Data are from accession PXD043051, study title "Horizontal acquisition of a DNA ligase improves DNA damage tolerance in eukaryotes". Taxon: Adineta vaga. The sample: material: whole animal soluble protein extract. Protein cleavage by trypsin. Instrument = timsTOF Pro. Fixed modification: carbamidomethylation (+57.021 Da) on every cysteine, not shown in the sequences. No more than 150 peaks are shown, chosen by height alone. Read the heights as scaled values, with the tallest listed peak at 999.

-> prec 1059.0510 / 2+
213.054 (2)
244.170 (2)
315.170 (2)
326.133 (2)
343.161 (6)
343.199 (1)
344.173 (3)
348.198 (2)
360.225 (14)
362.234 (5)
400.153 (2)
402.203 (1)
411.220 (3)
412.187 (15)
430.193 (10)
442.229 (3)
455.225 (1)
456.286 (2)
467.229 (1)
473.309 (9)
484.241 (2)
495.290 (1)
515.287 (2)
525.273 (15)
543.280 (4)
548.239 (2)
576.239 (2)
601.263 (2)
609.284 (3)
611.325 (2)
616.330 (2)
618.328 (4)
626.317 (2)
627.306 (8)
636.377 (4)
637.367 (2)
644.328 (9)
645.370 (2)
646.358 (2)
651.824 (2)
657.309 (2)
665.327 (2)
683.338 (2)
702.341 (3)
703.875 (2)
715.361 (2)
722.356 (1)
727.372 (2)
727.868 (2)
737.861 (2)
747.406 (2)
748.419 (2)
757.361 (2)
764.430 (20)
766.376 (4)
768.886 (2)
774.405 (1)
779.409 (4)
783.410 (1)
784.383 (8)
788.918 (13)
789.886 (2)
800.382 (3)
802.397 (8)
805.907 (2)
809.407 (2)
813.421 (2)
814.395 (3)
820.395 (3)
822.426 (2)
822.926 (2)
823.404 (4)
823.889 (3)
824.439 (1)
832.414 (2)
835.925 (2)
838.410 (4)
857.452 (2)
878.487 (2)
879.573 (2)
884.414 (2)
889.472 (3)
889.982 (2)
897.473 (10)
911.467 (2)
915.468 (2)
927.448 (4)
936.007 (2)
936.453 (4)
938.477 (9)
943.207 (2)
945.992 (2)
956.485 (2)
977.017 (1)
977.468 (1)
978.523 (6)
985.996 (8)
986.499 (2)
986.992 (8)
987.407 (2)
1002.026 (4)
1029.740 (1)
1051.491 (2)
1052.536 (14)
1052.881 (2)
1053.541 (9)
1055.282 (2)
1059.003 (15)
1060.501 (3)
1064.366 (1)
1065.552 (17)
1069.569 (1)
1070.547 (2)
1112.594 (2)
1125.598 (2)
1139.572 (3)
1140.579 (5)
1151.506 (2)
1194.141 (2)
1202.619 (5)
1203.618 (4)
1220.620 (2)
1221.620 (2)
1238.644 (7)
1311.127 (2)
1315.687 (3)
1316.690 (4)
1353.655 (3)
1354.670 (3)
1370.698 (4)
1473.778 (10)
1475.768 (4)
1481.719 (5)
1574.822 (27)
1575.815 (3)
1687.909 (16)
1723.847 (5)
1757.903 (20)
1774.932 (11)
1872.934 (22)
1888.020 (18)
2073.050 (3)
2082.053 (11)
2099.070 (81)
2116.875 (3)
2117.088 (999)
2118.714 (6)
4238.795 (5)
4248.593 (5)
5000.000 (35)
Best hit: NDLSITGTLHSVDQYLNVK
How sure: 90%
Could also be: none in contention
PTMs: none
Calculated monoisotopic mass: 2116.0800 Da
Precursor error: +3.5 ppm
Intensity explained: 77%
Bond coverage: 17 of 18
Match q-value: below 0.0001
Source protein: U6 snRNA-associated Sm-like protein LSm2 (BJG266_LOCUS10931, A0A818W0S8)
Fragment ions:
mz,ion
2117.088,parent
1574.822,y14
764.430,y6
1888.020,y17
1065.552,y9
1687.909,y15
525.273,b5-H2O
412.187,b4-H2O
1052.536,b10
360.225,y3
1774.932,y16
1473.778,y13
430.193,b4
897.473,b9-H2O
644.328,b6
473.309,y4
1053.541,b10 M+1
627.306,b6-NH3
784.383,b8-H2O
802.397,b8
985.996,b18++
1238.644,b12
978.523,y8
343.161,b3
1481.719,b14
1202.619,y10
543.280,b5
1002.026,y18++
936.453,b17++
779.409,y14-NH3++
1316.690,y11 M+1
636.377,y5
1203.618,y10 M+1
927.448,b17-H2O++
814.395,b15-NH3++
1315.687,y11
1139.572,b11
1575.815,y14 M+1
1353.655,b13
1354.670,b13 M+1
515.287,a5
915.468,b9
747.406,y6-NH3
1221.620,b12-NH3
213.054,b2-NH3
936.007,y17-NH3++
683.338,b7-H2O
1220.620,b12-H2O
986.499,b18++ M+1
626.317,b6-H2O
456.286,y4-NH3
315.170,a3
326.133,b3-NH3
616.330,a6
343.199,y3-NH3
774.405,a8